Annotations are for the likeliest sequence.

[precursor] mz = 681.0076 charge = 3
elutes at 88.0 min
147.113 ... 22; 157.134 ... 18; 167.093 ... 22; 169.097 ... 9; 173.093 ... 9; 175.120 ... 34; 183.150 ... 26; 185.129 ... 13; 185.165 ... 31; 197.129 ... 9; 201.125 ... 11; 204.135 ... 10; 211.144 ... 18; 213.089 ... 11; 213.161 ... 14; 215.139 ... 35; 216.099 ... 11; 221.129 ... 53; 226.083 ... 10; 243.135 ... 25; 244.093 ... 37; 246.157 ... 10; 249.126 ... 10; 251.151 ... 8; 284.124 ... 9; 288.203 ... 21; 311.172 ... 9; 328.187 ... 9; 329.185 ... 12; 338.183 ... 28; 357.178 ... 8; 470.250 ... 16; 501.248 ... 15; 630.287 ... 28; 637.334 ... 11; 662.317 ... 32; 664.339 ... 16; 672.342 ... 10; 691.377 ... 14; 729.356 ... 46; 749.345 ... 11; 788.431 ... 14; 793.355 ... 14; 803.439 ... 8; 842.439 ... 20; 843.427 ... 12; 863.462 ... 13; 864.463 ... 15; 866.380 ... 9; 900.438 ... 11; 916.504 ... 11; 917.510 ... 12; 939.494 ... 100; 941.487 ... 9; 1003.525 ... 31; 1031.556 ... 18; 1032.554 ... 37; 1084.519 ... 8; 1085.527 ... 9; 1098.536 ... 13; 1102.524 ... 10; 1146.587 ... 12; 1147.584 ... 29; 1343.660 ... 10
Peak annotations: 175.120 (y1) | 338.183 (y2) | 501.248 (y3) | 630.287 (y4) | 729.356 (y5) | 842.439 (y6) | 939.494 (y7) | 470.250 (y7^2) | 243.135 (b2) | 900.438 (b7) | 1102.524 (b9) | 1084.519 (b9-18) | 843.427 (b14-18^2) | 215.139 (a2) | 1085.527 (b9-18 13C)
Putative peptide: LEAYH[Carbamidomethyl]TQTTPLVEYYR 65%; anything else 35%
Measured neutral mass: 2040.001 Da

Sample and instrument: The sample derives from Rattus norvegicus. Conditions of this sample: strain: Sprague-Dawley; material: liver; treatment: disulfiram; dose: 100 mg/kg body weight; medium: standard diet; time: 12 weeks. The protease used was trypsin. Spectra were acquired by HCD fragmentation; the instrument was Q Exactive.